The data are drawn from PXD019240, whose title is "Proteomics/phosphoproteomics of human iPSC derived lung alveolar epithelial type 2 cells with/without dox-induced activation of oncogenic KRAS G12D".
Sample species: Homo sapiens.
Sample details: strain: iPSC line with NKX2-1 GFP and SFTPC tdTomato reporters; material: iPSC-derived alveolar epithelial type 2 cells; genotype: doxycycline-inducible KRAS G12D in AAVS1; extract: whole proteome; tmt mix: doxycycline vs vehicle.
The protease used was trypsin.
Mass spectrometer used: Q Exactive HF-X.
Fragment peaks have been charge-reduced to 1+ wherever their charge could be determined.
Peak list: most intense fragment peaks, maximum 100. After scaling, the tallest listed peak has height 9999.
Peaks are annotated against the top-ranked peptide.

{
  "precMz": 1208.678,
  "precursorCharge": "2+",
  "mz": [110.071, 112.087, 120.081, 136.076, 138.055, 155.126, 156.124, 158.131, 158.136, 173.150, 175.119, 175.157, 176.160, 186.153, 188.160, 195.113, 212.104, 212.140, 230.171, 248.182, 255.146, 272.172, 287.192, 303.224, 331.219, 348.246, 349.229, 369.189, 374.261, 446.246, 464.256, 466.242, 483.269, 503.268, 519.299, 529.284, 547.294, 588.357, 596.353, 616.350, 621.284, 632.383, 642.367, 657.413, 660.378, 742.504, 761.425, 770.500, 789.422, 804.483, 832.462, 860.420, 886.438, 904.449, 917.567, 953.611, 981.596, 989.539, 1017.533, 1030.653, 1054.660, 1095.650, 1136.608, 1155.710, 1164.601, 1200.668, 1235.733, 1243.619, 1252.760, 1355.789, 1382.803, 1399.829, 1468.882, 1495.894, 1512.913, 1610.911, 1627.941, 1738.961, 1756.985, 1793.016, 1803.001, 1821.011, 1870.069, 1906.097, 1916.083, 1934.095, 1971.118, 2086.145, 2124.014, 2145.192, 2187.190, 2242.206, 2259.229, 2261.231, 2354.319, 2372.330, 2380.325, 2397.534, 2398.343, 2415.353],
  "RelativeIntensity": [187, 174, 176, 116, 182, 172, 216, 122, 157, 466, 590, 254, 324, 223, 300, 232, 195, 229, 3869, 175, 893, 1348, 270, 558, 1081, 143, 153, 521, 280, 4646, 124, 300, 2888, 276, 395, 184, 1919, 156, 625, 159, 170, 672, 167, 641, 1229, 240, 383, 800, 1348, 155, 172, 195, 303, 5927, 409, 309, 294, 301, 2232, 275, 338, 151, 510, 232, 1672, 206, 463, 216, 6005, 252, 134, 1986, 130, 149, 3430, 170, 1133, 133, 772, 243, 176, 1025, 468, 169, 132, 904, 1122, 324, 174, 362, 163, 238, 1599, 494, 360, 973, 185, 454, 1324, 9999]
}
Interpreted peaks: 175.119 y1 +R, 272.172 y2 +P, 483.269 y4 +PN, 596.353 y5 +I, 953.611 y6 +K[TMT6plex], 1054.660 y7 +T, 1155.710 y8 +T, 1252.760 y9 +P, 1399.829 y10 +F, 1512.913 y11 +L, 1627.941 y12 +D, 1756.985 y13 +E, 1870.069 y14 +L, 1971.118 y15 +T, 2086.145 y16 +D, 331.219 b1 +[TMT6plex]-T, 446.246 b2 +D, 547.294 b3 +T, 660.378 b4 +L, 789.422 b5 +E, 904.449 b6 +D, 1017.533 b7 +L, 1164.601 b8 +F, 1821.011 b12, 1934.095 b13 +I, 2145.192 b15 +PN, 255.146 y2-NH3, 369.189 y3-NH3, 466.242 y4-NH3, 1235.733 y9-NH3, 1382.803 y10-NH3, 1495.894 y11-NH3, 1610.911 y12-NH3, 1738.961 y13-H2O, 529.284 b3-H2O, 642.367 b4-H2O, 886.438 b6-H2O, 1803.001 b12-H2O, 1916.083 b13-H2O, 303.224 a1, 519.299 a3, 632.383 a4, 761.425 a5, 989.539 a7, 1136.608 a8, 1793.016 a12, 1906.097 a13, 212.104 internal PN, 657.413 internal PTTK[TMT6plex], 770.500 internal PTTK[TMT6plex]I, 112.087 R-NH3 immonium, 120.081 F immonium, 230.171 whole tag
Potential peptides:
1. [TMT6plex]-TDTLEDLFPTTK[TMT6plex]IPNPR | confident
Mods: a TMT 6/10/11-plex tag on the N-terminus and a TMT 6/10/11-plex tag on K12; Molecular formula: C103[13C]8H180N24[15N]2O33; Calculated mass: 2415.3415 Da; Cleavages seen: 15 of 16; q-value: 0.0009; Protein: X-ray repair cross-complementing protein 5 (XRCC5, P13010); Location: 470-486; Organism: Homo sapiens; Neutral mass: 2415.341 Da; Residues the ladder does not order: P14-N15